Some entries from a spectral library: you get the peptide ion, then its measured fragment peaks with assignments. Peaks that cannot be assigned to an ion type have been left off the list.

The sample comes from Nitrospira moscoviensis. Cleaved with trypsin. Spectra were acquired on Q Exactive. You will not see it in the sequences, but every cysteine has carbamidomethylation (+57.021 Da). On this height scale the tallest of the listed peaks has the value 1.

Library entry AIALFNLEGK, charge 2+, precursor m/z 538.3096
  157.133	1.00 <a(2)>
  86.097	0.70 <imm. L/I>
  185.128	0.50 <b(2)>
  256.164	0.17 <b(3)>
  120.080	0.14 <imm. F>
  707.374	0.13 <y(6)>
  891.490	0.12 <y(8)>
  262.117	0.11 <int FN>
  204.134	0.10 <y(2)>
  333.175	0.08 <y(3)>
  129.102	0.08 <y(1)-H2O>
  315.164	0.08 <y(3)-H2O>
  375.199	0.07 <int LFN>
  560.301	0.05 <y(5)>
  446.256	0.05 <y(4)>
  228.133	0.04 <int NL>
  84.081	0.04 <imm. K-NH3>
  332.195	0.03 <int ALF>
  542.296	0.03 <y(5)-H2O>
  543.279	0.03 <y(5)-NH3>
  87.055	0.02 <imm. N>
Match probability: 0.99

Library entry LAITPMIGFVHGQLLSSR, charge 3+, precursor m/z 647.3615
  897.486	1.00 <y(8)>
  185.128	0.92 <b(2)>
  760.427	0.89 <y(7)>
  229.099	0.80 <int PM>
  1200.642	0.73 <y(11)>
  157.133	0.62 <a(2)>
  201.105	0.55 <int PM-CO>
  771.412	0.42 <y(14)(2+)>
  996.552	0.42 <y(9)>
  449.248	0.41 <y(8)(2+)>
  215.138	0.40 <int IT>
  657.366	0.40 <y(12)(2+)>
  600.824	0.33 <y(11)(2+)>
  286.175	0.24 <int AIT>
  1313.729	0.23 <y(12)>
  342.183	0.20 <int PMI>
  722.886	0.20 <y(13)(2+)>
  187.143	0.19 <int IT-CO>
  349.181	0.18 <y(3)>
  1143.620	0.17 <y(10)>
  298.210	0.16 <b(3)>
  399.259	0.15 <b(4)>
  462.265	0.15 <y(4)>
  546.272	0.13 <int PMIGF>
  575.351	0.12 <y(5)>
  175.118	0.11 <y(1)>
  330.147	0.11 <int TPM>
  703.404	0.11 <y(6)>
  171.112	0.11 <int IG>
  1444.765	0.11 <y(13)>
  399.204	0.10 <int PMIG>
  199.107	0.10 <int TP>
  318.179	0.09 <int IGF>
  821.940	0.09 <y(15)(2+)>
  312.136	0.09 <int TPM-H2O>
  498.780	0.08 <y(9)(2+)>
  268.164	0.08 <int AIT-H2O>
  217.136	0.08 <int MI-CO>
  302.150	0.08 <int MIG>
  880.464	0.07 <y(8)-NH3>
  645.340	0.07 <int PMIGFV>
  197.127	0.06 <int IT-H2O>
  572.316	0.06 <y(10)(2+)>
  381.249	0.06 <b(4)-H2O>
  262.150	0.06 <y(2)>
  443.229	0.05 <int ITPM>
  205.097	0.05 <int GF>
  245.129	0.05 <int MI>
  441.223	0.04 <int GFVH>
  304.165	0.04 <int GFV>
Match probability: 0.99